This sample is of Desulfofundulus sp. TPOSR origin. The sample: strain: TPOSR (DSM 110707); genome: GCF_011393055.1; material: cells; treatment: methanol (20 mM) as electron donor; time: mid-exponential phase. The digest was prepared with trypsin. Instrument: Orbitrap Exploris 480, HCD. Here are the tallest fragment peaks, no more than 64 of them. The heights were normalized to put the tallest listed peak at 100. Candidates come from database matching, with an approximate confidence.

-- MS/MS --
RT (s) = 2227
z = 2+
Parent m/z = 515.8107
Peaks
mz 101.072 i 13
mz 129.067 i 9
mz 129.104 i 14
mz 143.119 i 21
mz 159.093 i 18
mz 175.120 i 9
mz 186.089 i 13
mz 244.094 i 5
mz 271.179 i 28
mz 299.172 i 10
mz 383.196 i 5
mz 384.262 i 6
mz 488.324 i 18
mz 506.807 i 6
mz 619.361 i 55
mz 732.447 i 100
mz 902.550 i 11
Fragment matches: 175.120 (y1 +R) | 488.324 (y4 +SLI) | 619.361 (y5 +M) | 732.447 (y6 +I) | 902.550 (y8 +GI) | 129.067 (b2 +GA) | 186.089 (b3 +G) | 299.172 (b4 +I) | 271.179 (y2-NH3) | 384.262 (y3-NH3) | 101.072 (a2) | 506.807 (p-H2O++)
Likeliest peptide: GAGIIMSLIR [near certain, 99%]
Modifications: none; Formula: C45H83N13O12S; Theoretical neutral mass: 1029.6005 Da; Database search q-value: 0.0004; Precursor neutral mass: 1029.607 Da; Residues whose order the peaks leave open: G1-A2, S7-I9